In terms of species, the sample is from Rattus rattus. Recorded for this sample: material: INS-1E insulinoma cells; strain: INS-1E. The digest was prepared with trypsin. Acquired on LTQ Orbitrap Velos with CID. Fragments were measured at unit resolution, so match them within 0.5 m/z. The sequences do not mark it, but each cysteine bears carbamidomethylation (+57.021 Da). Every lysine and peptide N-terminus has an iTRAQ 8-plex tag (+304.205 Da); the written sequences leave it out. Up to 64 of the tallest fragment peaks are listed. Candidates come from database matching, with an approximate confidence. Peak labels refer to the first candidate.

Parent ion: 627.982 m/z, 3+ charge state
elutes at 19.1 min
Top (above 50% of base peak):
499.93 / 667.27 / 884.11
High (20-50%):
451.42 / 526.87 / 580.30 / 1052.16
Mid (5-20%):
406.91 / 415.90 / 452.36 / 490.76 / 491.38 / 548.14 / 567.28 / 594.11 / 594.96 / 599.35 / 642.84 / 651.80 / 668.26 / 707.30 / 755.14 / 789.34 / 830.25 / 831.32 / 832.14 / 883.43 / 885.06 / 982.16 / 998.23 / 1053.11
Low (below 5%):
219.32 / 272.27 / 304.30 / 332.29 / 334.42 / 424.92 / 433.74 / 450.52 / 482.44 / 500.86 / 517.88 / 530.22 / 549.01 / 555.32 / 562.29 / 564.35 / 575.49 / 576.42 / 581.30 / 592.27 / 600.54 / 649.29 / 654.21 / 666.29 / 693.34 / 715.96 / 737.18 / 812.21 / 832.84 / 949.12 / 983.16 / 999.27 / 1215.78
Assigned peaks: [(580.30, "y2"), (667.27, "y3"), (830.25, "y4"), (415.90, "y4^2"), (499.93, "y6^2"), (564.35, "y7^2"), (567.28, "b2"), (654.21, "b3"), (755.14, "b4"), (884.11, "b5"), (491.38, "b6^2"), (1052.16, "b7"), (526.87, "b7^2"), (651.80, "b9^2"), (562.29, "y2-H2O"), (812.21, "y4-H2O"), (737.18, "b4-H2O"), (451.42, "y5^2 or y1"), (707.30, "b10-H2O^2 or y10-NH3^2"), (581.30, "y2+i"), (668.26, "y3+i"), (831.32, "y4+i"), (885.06, "b5+i"), (1053.11, "b7+i")]
Candidate: M[Oxidation]DSTEPAYSEK
Confidence: near certain, 99%
Mods: oxidation on M1; Theoretical neutral mass: 1880.9287 Da; Cleavages seen: 8 of 10; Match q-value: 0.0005; Order taken from the database: M1-D2, E10-K11